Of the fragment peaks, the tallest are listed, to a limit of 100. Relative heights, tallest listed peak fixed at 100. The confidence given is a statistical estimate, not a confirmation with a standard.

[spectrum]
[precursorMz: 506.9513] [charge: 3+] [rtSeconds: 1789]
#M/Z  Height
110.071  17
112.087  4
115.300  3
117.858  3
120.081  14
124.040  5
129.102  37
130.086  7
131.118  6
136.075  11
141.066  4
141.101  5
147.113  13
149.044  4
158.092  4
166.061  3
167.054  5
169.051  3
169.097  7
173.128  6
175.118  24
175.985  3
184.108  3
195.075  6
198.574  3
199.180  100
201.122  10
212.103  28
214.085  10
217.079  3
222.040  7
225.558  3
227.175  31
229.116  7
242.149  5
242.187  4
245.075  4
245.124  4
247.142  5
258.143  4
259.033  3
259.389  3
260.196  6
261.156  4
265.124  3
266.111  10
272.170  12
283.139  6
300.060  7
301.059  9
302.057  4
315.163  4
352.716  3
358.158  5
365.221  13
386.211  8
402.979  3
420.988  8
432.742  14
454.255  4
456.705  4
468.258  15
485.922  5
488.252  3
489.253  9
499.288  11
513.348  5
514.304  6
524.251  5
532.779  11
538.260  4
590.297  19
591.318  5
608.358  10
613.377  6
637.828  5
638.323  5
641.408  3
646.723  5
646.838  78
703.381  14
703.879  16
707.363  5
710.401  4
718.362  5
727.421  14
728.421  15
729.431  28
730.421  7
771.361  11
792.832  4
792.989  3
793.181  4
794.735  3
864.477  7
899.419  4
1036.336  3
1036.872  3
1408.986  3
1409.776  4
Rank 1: IILDEAHNVKNPR
Confidence: 99%
Not ruled out: none
Mods: none; Formula: C66H111N21O20; Monoisotopic mass: 1517.8314 Da; Explained intensity: 51%; Backbone bonds with an ion: 12 of 12; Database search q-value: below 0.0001; From protein: Transcription termination factor 2 (TTF2, Q9UNY4); Observed mass: 1517.832 Da; Residues the ladder does not order: none
Ion assignments: 110.071 [imm H], 112.087 [imm R-NH3], 158.092 [y(1)-NH3+], 175.118 [y(1)+], 184.108 [int. NP-CO], 199.180 [a(2)+], 201.122 [int. LD-CO], 212.103 [int. NP], 217.079 [int. DE-CO], 227.175 [b(2)+], 229.116 [int. LD], 245.075 [int. DE], 272.170 [y(2)+], 358.158 [int. LDE], 386.211 [y(3)+], 432.742 [y(7)++], 468.258 [y(8)++], 514.304 [y(4)+], 532.779 [y(9)++], 590.297 [y(10)++], 613.377 [y(5)+], 637.828 [y(11)-H2O++], 638.323 [y(11)-NH3++], 646.838 [y(11)++], 703.381 [y(12)++], 703.879 [y(12)++ M+1], 710.401 [y(6)-NH3+], 727.421 [y(6)+], 864.477 [y(7)+]

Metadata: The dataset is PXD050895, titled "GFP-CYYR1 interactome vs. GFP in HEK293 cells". Material from Homo sapiens was analysed. Sample details: strain: HEK293; material: cell lysate; extract: GFP-Trap affinity pull-down. Protease: trypsin. Setup: Q Exactive HF-X, HCD.